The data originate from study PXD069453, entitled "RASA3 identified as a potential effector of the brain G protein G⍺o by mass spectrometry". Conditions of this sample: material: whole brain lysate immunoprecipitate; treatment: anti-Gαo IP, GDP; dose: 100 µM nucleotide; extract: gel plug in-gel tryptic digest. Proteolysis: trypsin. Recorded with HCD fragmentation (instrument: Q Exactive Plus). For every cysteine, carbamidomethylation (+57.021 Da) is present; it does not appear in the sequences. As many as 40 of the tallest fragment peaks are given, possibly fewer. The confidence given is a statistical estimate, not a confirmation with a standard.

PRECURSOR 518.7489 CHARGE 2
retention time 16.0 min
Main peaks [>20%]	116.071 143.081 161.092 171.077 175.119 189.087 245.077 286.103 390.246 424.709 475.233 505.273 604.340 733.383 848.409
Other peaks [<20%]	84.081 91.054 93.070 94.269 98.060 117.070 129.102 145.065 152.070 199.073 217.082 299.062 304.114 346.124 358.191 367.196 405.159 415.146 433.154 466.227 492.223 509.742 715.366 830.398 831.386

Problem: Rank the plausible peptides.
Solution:
1. STDEVDSKR: near certain, 99%

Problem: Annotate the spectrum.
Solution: y1 175.119, y3 390.246, y4 505.273, y5 604.340, y6 733.383, y6^2 367.196, y7 848.409, y7^2 424.709, y8^2 475.233, b2 189.087, b3 304.114, b4 433.154, y6-H2O 715.366, y6-H2O^2 358.191, y7-H2O 830.398, y7-NH3 831.386, y8-H2O^2 466.227, b2-H2O 171.077, b3-H2O 286.103, b4-H2O 415.146, a2 161.092, a4 405.159, precursor-H2O^2 509.742, int TD-H2O 199.073, int TD 217.082, int DE 245.077, int TDE 346.124, imm. K-NH3 84.081

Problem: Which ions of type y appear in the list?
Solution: y1, y3, y4, y5, y6, y7 and y8.